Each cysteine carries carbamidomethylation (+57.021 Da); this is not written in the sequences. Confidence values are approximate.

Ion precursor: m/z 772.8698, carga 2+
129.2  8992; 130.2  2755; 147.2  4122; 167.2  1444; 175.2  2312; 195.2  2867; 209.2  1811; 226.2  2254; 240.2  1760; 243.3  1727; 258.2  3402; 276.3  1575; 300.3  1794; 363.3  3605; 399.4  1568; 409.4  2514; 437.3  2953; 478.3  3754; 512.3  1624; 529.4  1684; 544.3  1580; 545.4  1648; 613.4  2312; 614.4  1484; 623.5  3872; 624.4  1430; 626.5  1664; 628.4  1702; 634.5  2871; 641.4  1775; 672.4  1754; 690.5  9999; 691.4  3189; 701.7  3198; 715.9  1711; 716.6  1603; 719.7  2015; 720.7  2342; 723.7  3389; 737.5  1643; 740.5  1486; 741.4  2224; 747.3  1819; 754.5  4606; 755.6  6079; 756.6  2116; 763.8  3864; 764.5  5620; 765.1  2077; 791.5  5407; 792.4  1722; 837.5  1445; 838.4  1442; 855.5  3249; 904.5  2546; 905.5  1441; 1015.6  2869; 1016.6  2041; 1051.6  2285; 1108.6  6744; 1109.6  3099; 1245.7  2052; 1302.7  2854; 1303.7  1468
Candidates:
#1 NKGHGFITPDDSEK (very high)
Mods: none
Formula: C66H101N19O24
Calculated monoisotopic mass: 1543.7267 Da
Mass error: -1.1 ppm
Intensity explained: 60%
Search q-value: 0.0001
Source protein: CSD domain-containing protein (A0A913Y8L5)
Protein positions: 82-95
Species: Exaiptasia diaphana
Order not fixed by the main ion series: P9-D10
Annotated peaks:
129.2 y(1)-18
147.2 y(1)
226.2 b(2)-17
243.3 b(2)
258.2 y(2)-18
276.3 y(2)
300.3 b(3)
363.3 y(3)
409.4 a(4)
437.3 b(4)
478.3 y(4)
613.4 a(6)
623.5 y(11)^2
641.4 b(6)
672.4 y(6)-18
690.5 y(6)
691.4 y(6) isotope
715.9 y(13)^2
737.5 b(7)-17
754.5 b(7)
763.8 p-18^2
791.5 y(7)
792.4 y(7) isotope
837.5 b(8)-18
855.5 b(8)
904.5 y(8)
905.5 y(8) isotope
1051.6 y(9)
1108.6 y(10)
1109.6 y(10) isotope
1245.7 y(11)
1302.7 y(12)
1303.7 y(12) isotope

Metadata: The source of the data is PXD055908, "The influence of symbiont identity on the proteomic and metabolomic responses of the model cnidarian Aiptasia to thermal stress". Source organism: Exaiptasia diaphana. Sample conditions: material: host tissue fraction (symbionts removed). Proteins were subjected to digestion with trypsin. MS/MS on Orbitrap Fusion Lumos, fragmentation by HCD. Fragments were measured at unit resolution, so match them within 0.5 m/z.